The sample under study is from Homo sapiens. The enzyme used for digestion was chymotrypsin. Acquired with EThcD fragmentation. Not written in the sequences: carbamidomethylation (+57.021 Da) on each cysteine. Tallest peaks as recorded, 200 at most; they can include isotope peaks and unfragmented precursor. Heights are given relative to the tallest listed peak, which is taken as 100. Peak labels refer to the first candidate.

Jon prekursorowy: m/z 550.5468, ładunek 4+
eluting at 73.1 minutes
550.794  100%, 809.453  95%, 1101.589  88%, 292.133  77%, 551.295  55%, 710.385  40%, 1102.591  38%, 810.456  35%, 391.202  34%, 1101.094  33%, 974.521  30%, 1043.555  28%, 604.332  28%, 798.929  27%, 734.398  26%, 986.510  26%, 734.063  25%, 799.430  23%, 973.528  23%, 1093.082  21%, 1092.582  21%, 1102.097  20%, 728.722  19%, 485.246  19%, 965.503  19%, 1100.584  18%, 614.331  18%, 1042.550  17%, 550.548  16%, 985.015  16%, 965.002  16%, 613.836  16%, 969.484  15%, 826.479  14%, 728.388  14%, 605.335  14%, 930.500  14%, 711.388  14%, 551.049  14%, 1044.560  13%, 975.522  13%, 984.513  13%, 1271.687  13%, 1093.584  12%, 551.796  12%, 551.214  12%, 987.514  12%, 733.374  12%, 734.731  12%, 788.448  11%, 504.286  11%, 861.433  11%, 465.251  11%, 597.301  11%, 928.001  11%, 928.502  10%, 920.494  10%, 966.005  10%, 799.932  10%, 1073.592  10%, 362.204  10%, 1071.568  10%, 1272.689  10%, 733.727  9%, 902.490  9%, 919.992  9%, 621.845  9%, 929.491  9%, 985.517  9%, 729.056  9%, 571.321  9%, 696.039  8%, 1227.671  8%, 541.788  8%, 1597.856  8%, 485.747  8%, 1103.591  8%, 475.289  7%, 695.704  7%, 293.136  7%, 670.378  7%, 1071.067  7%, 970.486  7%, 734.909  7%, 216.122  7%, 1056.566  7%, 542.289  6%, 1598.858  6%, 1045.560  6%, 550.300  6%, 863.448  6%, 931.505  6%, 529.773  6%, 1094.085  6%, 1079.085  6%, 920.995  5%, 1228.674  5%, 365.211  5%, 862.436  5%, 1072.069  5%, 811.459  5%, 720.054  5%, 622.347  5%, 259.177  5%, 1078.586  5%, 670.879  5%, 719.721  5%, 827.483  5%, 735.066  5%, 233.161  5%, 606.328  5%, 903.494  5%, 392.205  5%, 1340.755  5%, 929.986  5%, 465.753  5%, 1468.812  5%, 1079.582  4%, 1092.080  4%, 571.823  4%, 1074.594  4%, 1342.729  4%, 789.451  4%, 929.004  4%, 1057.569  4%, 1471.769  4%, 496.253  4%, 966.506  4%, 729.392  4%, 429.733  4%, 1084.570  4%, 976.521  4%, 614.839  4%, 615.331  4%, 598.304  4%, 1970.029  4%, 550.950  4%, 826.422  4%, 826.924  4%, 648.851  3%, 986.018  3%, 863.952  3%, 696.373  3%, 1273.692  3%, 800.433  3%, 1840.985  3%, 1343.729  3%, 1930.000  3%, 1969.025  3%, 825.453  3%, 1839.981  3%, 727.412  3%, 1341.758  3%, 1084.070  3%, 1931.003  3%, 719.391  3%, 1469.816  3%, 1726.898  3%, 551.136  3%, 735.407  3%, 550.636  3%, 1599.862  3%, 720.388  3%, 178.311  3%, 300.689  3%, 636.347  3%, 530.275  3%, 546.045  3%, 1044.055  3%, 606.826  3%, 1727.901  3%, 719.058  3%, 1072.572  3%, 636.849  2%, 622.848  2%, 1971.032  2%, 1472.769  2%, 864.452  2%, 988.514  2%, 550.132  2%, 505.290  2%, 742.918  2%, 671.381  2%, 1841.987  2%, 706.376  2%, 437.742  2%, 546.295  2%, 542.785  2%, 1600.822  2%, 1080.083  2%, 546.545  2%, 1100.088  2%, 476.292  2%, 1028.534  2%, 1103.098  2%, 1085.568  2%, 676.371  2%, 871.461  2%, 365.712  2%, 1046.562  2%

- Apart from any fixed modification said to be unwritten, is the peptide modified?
  No, none.

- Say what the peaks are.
  437.742 (y7++), 571.321 (y10++ +PVA), 621.845 (y11++ +T), 871.461 (y15++), 928.001 (y16++ +L), 300.689 (z5++), 365.211 (z6++ +E), 429.733 (z7++ +E), 929.491 (z8 +A), 465.251 (z8++), 613.836 (z11++ +TPV), 670.378 (z12++ +L), 798.929 (z14++ +EQ), 863.448 (z15++ +E), 919.992 (z16++ +L), 984.513 (z17++ +E), 529.773 (b9++), 233.161 (c2 +KS), 362.204 (c3 +E), 475.289 (c4 +L), 604.332 (c5 +E), 861.433 (c7 +EQ), 974.521 (c8 +L), 1271.687 (c11 +TPV), 636.347 (c11++), 1342.729 (c12 +A), 1471.769 (c13 +E), 1600.822 (c14 +E), 965.002 (c17++ +TRA), 695.704 (c18+++ +R), 930.500 (z8+H), 1227.671 (z11+H), 1340.755 (z12+H), 1468.812 (z13+H), 1597.856 (z14+H), 1726.898 (z15+H), 1839.981 (z16+H), 1969.025 (z17+H), 546.045 (prec-H2O++++), 546.295 (prec-NH3++++), 550.548 (prec++++), 733.727 (prec+++), 1100.088 (prec++), 365.712 (z6++ M+1), 465.753 (z8++ M+1), 476.292 (c4 M+1), 530.275 (b9++ M+1), 546.545 (prec-NH3++++ M+1), 571.823 (y10++ M+1), 605.335 (c5 M+1), 622.347 (y11++ M+1), 622.848 (y11++ M+2), 636.849 (c11++ M+1), 670.879 (z12++ M+1), 671.381 (z12++ M+2), 696.039 (c18+++ M+1), 696.373 (c18+++ M+2), 799.430 (z14++ M+1), 799.932 (z14++ M+2), 800.433 (z14++ M+3), 862.436 (c7 M+1), 863.952 (z15++ M+1), 864.452 (z15++ M+2), 920.494 (z16++ M+1), 920.995 (z16++ M+2), 928.502 (y16++ M+1), 929.004 (y16++ M+2), 931.505 (z8+H M+1), 965.503 (c17++ M+1), 966.005 (c17++ M+2), 966.506 (c17++ M+3), 975.522 (c8 M+1), 976.521 (c8 M+2), 985.015 (z17++ M+1), 985.517 (z17++ M+2), 986.018 (z17++ M+3), 1228.674 (z11+H M+1), 1272.689 (c11 M+1), 1273.692 (c11 M+2), 1341.758 (z12+H M+1), 1343.729 (c12 M+1), 1469.816 (z13+H M+1), 1472.769 (c13 M+1), 1598.858 (z14+H M+1), 1599.862 (z14+H M+2), 1727.901 (z15+H M+1), 1840.985 (z16+H M+1), 1841.987 (z16+H M+2), 1970.029 (z17+H M+1), 1971.032 (z17+H M+2)

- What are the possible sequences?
  KSELEEQLTPVAEETRARL - very strong

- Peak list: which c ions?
  c2, c3, c4, c5, c7, c8, c11, c12, c13, c14, c17 and c18.

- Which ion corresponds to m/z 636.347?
  m/z 636.347 is labelled c11++, which refers to the first 11 residues (KSELEEQLTPV), charge 2+.

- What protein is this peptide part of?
  Apolipoprotein E (APOE, P02649), residues 93 to 111.

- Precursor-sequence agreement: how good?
  With a calculated m/z of 550.5458, the error comes to +1.7 ppm.